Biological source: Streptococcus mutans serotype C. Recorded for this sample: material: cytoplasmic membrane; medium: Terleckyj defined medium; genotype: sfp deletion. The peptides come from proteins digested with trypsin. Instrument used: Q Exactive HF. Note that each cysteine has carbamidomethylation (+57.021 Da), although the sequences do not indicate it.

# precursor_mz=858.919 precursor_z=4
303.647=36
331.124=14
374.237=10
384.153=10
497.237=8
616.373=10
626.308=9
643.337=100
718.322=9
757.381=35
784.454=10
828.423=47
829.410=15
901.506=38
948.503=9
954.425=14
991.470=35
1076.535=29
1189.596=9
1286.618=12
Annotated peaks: 643.337 -> y6, 828.423 -> y8, 757.381 -> y7, 991.470 -> y9, 784.454 -> b8, 374.237 -> y3, 626.308 -> y6-NH3, 497.237 -> int(PGDNI)
Best hit: AGISVDKLYELNPEHMTHGYWYANPGDNIK (prob. 60%)